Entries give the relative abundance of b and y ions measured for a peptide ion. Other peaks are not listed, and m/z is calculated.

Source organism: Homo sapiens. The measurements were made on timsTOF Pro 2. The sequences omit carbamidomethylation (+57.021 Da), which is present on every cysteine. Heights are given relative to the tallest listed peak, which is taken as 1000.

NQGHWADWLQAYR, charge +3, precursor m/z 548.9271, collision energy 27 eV
338.182 461 (y2), 405.170 65 (b7^2), 409.219 468 (y3), 437.189 136 (b4), 537.278 1000 (y4), 623.268 286 (b5)
650.362 455 (y5), 654.299 331 (b11^2), 694.306 305 (b6), 701.836 351 (y11^2), 765.865 357 (y12^2), 809.333 136 (b7)
836.441 91 (y6), 995.412 474 (b8), 1022.505 247 (y8), 1208.585 292 (y9)

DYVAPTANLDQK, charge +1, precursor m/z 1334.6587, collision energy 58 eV
546.256 755 (b5), 617.325 208 (y5), 688.362 528 (y6), 886.463 264 (y8), 957.500 283 (y9), 1056.568 208 (y10)
1060.495 1000 (b10)

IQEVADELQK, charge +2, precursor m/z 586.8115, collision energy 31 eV
242.150 186 (b2), 275.171 135 (y2), 371.193 221 (b3), 388.255 175 (y3), 470.261 48 (b4), 517.298 333 (y4)
541.298 100 (b5), 632.325 536 (y5), 656.325 109 (b6), 703.362 549 (y6), 785.368 92 (b7), 802.430 333 (y7)
931.473 1000 (y8), 1026.510 58 (b9), 1059.532 94 (y9)